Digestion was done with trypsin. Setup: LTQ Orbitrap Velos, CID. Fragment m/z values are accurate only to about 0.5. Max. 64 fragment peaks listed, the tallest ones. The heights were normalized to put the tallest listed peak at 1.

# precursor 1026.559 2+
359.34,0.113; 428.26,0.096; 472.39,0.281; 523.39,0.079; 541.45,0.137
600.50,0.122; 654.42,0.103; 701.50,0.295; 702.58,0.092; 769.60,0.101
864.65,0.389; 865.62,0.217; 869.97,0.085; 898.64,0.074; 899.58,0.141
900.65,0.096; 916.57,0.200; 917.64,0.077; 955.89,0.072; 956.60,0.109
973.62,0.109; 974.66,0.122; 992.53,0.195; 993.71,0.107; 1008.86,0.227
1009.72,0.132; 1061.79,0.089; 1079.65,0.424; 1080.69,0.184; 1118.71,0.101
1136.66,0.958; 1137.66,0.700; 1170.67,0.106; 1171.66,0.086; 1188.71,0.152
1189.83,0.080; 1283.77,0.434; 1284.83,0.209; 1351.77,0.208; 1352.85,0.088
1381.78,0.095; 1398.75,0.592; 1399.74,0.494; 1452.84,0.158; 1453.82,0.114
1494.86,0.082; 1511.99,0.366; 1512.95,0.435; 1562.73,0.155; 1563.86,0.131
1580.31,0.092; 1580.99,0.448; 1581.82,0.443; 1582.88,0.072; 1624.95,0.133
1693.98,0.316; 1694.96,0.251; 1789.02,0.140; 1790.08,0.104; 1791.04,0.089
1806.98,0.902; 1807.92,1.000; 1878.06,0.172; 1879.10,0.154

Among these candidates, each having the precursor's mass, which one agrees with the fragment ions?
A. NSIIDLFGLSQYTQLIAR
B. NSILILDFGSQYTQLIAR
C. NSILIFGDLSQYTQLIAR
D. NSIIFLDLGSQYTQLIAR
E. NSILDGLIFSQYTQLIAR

B - NSILILDFGSQYTQLIAR. Number of matched b and y ions: 18 for A, 26 for B, 21 for C, 20 for D and 18 for E.

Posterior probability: 0.99
Interpreted peaks:
- 359.34: y3
- 428.26: b4
- 472.39: y4
- 523.39: b5-18
- 541.45: b5
- 600.50: y5
- 654.42: b6
- 701.50: y6
- 702.58: y6 iso1
- 769.60: b7
- 864.65: y7
- 865.62: y7 iso1
- 898.64: b8-18
- 899.58: b8-17
- 900.65: b8-17 iso1
- 916.57: b8
- 917.64: b8 iso1
- 956.60: b9-17
- 973.62: b9
- 974.66: y8-18
- 992.53: y8
- 993.71: y8 iso1
- 1079.65: y9
- 1080.69: y9 iso1
- 1118.71: y10-18
- 1136.66: y10
- 1137.66: y10 iso1
- 1170.67: b11-18
- 1188.71: b11
- 1189.83: b11 iso1
- 1283.77: y11
- 1284.83: y11 iso1
- 1351.77: b12
- 1352.85: b12 iso1
- 1381.78: y12-17
- 1398.75: y12
- 1399.74: y12 iso1
- 1452.84: b13
- 1453.82: b13 iso1
- 1494.86: y13-17
- 1511.99: y13
- 1580.99: b14
- 1581.82: b14 iso1
- 1624.95: y14
- 1693.98: b15
- 1694.96: b15 iso1
- 1789.02: b16-18
- 1790.08: b16-18 iso1
- 1806.98: b16
- 1807.92: b16 iso1
- 1878.06: b17
- 1879.10: b17 iso1